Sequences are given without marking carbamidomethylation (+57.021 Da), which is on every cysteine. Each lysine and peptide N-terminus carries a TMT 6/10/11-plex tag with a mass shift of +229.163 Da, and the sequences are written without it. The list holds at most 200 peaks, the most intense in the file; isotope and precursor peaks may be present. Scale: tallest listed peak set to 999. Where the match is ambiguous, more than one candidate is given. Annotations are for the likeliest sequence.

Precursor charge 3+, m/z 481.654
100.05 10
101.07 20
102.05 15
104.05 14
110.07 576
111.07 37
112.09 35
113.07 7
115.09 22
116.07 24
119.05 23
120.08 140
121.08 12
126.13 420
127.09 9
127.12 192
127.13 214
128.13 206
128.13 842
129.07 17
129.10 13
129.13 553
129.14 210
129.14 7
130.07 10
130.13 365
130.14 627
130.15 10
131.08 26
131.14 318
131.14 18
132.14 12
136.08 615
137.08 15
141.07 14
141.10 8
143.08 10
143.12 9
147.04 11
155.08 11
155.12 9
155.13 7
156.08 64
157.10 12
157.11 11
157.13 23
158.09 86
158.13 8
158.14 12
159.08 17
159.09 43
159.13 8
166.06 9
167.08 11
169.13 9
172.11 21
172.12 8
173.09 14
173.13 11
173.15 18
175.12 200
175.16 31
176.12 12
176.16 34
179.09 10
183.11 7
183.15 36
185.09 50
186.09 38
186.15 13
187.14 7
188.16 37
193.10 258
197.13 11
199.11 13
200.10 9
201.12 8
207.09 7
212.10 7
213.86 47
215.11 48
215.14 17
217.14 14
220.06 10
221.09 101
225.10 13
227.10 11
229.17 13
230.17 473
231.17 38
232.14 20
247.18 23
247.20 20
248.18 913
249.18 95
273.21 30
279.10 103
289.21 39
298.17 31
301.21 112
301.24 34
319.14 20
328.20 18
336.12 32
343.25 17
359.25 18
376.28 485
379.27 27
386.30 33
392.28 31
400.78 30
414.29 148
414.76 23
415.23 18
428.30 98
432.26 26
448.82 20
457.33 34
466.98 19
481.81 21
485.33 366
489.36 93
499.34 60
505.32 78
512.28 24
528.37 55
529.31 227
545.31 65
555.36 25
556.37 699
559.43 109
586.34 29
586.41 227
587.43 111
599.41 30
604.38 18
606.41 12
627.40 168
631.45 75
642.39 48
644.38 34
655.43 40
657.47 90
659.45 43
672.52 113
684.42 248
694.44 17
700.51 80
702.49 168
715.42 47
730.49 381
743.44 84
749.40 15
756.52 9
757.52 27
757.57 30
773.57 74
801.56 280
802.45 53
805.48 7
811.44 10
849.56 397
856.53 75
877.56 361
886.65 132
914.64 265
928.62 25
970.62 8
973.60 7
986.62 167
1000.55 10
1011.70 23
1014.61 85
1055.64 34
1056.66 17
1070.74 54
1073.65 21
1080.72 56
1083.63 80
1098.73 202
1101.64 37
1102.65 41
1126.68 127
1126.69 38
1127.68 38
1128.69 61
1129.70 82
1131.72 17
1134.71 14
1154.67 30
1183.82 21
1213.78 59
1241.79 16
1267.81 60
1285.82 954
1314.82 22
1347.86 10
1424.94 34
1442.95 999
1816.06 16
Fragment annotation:
* 175.12 = y1
* 232.14 = y2
* 432.26 = y4
* 529.31 = y5
* 642.39 = y6
* 743.44 = y7
* 856.53 = y8
* 587.43 = b1
* 700.51 = b2
* 801.56 = b3
* 914.64 = b4
* 1011.70 = b5
* 1098.73 = b6
* 606.41 = b7++
* 157.11 = y1-H2O
* 158.09 = y1-NH3
* 215.11 = y2-NH3
* 328.20 = y3-NH3
* 415.23 = y4-NH3
* 512.28 = y5-NH3
* 392.28 = b3-H2O++
* 448.82 = b4-H2O++
* 1080.72 = b6-H2O
* 559.43 = a1
* 672.52 = a2
* 773.57 = a3
* 886.65 = a4
* 1070.74 = a6
* 1442.95 = parent
* 112.09 = immonium R-NH3
* 230.17 = whole tag
* 126.13 = tag reporter
* 127.12 = tag reporter
* 127.13 = tag reporter
* 128.13 = tag reporter
* 128.13 = tag reporter
* 129.13 = tag reporter
* 129.14 = tag reporter
* 129.14 = tag reporter
* 130.13 = tag reporter
* 130.14 = tag reporter
* 131.14 = tag reporter
* 131.14 = tag reporter
* 132.14 = tag reporter isotope
* 176.12 = y1 isotope
* 231.17 = whole tag isotope
Best match: KITLPSIGR
Certainty: almost certain, 99%
Modified residues: only the fixed ones
Chemical formula: C60[13C]8H121N15[15N]2O16
Share of listed intensity explained: 41%
Backbone bonds with an ion: 8 of 8
Source protein: SEC23-interacting protein (SEC23IP, Q9Y6Y8)
Location: 519-527
Species: Homo sapiens
Observed mass: 1441.940 Da

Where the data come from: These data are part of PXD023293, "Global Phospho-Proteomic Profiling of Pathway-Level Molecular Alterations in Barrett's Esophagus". Sample: Homo sapiens. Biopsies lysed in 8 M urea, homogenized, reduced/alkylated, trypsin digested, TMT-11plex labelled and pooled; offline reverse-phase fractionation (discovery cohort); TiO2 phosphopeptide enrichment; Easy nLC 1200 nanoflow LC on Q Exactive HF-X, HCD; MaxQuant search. Recorded for this sample: material: esophageal biopsy; multiplexed: Barrett's esophagus, paired adjacent normal and non-Barrett's control biopsies. The proteins were cleaved with trypsin. Instrument = Q Exactive HF-X. The peak lists were processed by MaxQuant, which moves fragments of known charge to their 1+ m/z.